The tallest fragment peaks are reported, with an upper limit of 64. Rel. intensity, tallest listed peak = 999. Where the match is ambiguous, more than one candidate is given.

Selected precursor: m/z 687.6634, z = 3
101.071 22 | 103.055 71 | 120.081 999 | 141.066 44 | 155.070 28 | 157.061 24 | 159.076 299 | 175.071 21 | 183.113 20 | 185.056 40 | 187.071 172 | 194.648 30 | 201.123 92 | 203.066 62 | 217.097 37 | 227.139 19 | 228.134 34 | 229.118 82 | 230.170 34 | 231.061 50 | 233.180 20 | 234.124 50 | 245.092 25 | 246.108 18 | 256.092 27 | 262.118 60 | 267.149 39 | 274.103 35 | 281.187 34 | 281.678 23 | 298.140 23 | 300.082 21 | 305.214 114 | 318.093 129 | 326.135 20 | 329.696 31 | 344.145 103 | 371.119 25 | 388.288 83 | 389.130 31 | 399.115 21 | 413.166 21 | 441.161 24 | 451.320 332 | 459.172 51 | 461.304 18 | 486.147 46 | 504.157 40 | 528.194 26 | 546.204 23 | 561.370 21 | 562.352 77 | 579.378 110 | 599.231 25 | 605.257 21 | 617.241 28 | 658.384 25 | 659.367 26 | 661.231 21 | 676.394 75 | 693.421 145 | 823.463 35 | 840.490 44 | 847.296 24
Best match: DASDDLDDLNFFNQK[TMTpro] (prob. 0.99)
Modified residues: a TMTpro tag on K15
Theoretical neutral mass: 2059.9659 Da
Mass error: +1.2 ppm
Share of listed intensity explained: 82%
Source protein: Eukaryotic translation initiation factor 2 subunit 2 (EIF2S2, P20042)
Residues: 65-79
Order not shown by the fragments: D1-A2, L9-F11
Peak labels: [(101.071, "Imm-Q"), (120.081, "Imm-F"), (159.076, "a2"), (175.071, "internal-SD-28"), (185.056, "internal-SD-18"), (187.071, "b2"), (201.123, "internal-DL-28"), (203.066, "internal-SD"), (228.134, "internal-LN"), (229.118, "internal-DL"), (231.061, "internal-DD"), (234.124, "internal-NF-28"), (246.108, "a3"), (256.092, "b3-18"), (262.118, "internal-NF"), (274.103, "b3"), (281.678, "y2-17(2+)"), (300.082, "internal-SDD-18"), (305.214, "cleaved tag"), (318.093, "internal-SDD"), (344.145, "internal-DDL"), (371.119, "b4-18"), (389.130, "b4"), (451.320, "y1"), (459.172, "internal-DDLD"), (486.147, "b5-18"), (504.157, "b5"), (561.370, "y2-18"), (562.352, "y2-17"), (579.378, "y2"), (599.231, "b6-18"), (617.241, "b6"), (676.394, "y3-17"), (693.421, "y3"), (823.463, "y4-17"), (840.490, "y4"), (847.296, "b8")]

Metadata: The origin of the sample is Homo sapiens. Sample details: strain: HEK293; material: cells; fraction: 2. Digestion protease: trypsin. Fragmentation by HCD; spectra measured on Q Exactive.